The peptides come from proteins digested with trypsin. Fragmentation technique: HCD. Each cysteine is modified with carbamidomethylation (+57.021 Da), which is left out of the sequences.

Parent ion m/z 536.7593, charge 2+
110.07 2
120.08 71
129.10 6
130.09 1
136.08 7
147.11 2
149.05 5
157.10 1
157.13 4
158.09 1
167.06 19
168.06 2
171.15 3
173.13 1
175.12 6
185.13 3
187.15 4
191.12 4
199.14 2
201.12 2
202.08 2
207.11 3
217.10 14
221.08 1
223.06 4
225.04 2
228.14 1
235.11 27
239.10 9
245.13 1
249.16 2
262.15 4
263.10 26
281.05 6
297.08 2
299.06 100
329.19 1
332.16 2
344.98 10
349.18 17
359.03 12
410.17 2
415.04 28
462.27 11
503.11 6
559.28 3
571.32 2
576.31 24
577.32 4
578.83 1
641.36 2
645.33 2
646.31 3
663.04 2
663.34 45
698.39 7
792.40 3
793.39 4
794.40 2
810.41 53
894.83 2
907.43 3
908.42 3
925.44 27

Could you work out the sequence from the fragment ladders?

In neutral form, the 2+ precursor at m/z 536.7593 has a mass of 1071.504 Da.

With water plus a proton (19.018) as the starting point, the y ladder from the C-terminus reads:
y1 175.12: +156.10 = R
y2 262.15: +87.03 = S
y3 349.18: +87.03 = S
y4 462.27: +113.09 = L/I
y5 576.31: +114.04 = N
y6 663.34: +87.03 = S
y7 810.41: +147.07 = F
y8 925.44: +115.03 = D
Last y ion to whole peptide (MH+): 147.07 = F

The b series goes from the N-terminus, and its starting value is a proton (1.007):
b2 263.10: +262.09 = a gap that fits D + F, or M + M (order open)
b3 410.17: +147.07 = F

matched_peptide = FDFSNLSSR; calculated_mass = 1071.499 Da. The masses do not tell L from I, so that choice is not read from the ladders.

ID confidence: 99%
Ions assigned:
| m/z | ion |
|---|---|
| 120.08 | imm(F) |
| 158.09 | y1-NH3 |
| 173.13 | int. LS-CO |
| 175.12 | y1 |
| 201.12 | int. LS |
| 202.08 | int. SN |
| 228.14 | int. NL |
| 235.11 | a2 |
| 245.13 | y2-NH3 |
| 262.15 | y2 |
| 263.10 | b2 |
| 332.16 | y3-NH3 |
| 349.18 | y3 |
| 410.17 | b3 |
| 462.27 | y4 |
| 559.28 | y5-NH3 |
| 576.31 | y5 |
| 645.33 | y6-H2O |
| 646.31 | y6-NH3 |
| 663.34 | y6 |
| 792.40 | y7-H2O |
| 793.39 | y7-NH3 |
| 810.41 | y7 |
| 907.43 | y8-H2O |
| 908.42 | y8-NH3 |
| 925.44 | y8 |